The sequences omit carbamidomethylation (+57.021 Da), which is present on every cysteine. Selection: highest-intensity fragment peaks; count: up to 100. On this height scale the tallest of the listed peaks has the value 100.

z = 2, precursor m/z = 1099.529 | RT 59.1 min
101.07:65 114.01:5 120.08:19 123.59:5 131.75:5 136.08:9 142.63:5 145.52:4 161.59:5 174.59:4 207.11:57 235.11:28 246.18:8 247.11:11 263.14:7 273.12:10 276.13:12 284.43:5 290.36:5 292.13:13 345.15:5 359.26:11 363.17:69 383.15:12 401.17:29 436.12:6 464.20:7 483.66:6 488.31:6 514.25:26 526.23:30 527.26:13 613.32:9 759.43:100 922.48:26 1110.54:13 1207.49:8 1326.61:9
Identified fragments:
246.18  y2 +VK
359.26  y3 +I
488.31  y4 +E
759.43  y7 +PSS
922.48  y8 +Y
527.26  y9 2+ +M
1110.54  y10 +G
235.11  b2 +SF
363.17  b3 +Q
526.23  b4 +Y
345.15  b3-H2O
207.11  a2
263.14  int(YV)
273.12  int(NTG)
276.13  int(FQ)
292.13  int(QY)
401.17  int(PSSE)
514.25  int(PSSEI)
613.32  int(PSSEIV)
101.07  immonium Q
120.08  immonium F
136.08  immonium Y
Putative IDs:
1) SFQYVTFNTGMYPSSEIVK, probability 99%
Modified residues: none
Elemental formula: C101H148N22O31S
Theoretical neutral mass: 2197.0402 Da
Intensity explained: 85%
Bonds covered: 10 of 18
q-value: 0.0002
From protein: Lipoprotein (TPE_2011, S5ZVZ0)
Neutral mass: 2197.043 Da

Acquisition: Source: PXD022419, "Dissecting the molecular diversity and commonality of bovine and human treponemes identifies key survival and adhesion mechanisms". Sample conditions: organism: Treponema pedis; material: cell pellet. Digestion enzyme: trypsin. Measured on Q Exactive.